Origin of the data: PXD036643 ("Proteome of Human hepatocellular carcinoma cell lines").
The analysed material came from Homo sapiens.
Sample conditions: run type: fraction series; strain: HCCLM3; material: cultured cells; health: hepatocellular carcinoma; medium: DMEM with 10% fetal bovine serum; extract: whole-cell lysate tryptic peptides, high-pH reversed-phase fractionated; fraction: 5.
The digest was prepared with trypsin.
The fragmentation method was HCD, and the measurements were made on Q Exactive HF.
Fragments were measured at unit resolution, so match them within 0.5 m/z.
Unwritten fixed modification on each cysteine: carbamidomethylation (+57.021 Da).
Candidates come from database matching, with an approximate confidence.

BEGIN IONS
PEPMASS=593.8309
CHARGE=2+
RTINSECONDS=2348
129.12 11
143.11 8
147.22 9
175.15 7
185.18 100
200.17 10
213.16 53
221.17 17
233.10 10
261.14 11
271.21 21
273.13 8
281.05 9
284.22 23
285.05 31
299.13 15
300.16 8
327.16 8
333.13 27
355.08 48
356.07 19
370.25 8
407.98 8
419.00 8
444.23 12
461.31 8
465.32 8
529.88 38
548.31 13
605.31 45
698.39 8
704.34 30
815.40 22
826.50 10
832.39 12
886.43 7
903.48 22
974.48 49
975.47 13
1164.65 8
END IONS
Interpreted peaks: 147.22 y1 +K, 333.13 y2 +W, 461.31 y3 +Q, 548.31 y4 +S, 605.31 y5 +G, 704.34 y6 +V, 832.39 y7 +Q, 903.48 y8 +A, 974.48 y9 +A, 213.16 b2 +LV, 284.22 b3 +A, 355.08 b4 +A, 129.12 y1-H2O, 444.23 y3-NH3, 815.40 y7-NH3, 407.98 y7-H2O(2+), 886.43 y8-NH3, 465.32 b5-H2O, 185.18 a2, 327.16 a4, 698.39 a8, 826.50 a9, 975.47 y9 iso1
Leading candidate: LVAAQVGSQWK
Match probability: 99%
Also possible: none found
Modified residues: none
Theoretical neutral mass: 1185.6506 Da
Mass error: -2.8 ppm
Intensity explained: 70%
Backbone bonds with an ion: 9 of 10
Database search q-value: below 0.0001
Species: Homo sapiens
Observed mass: 1185.647 Da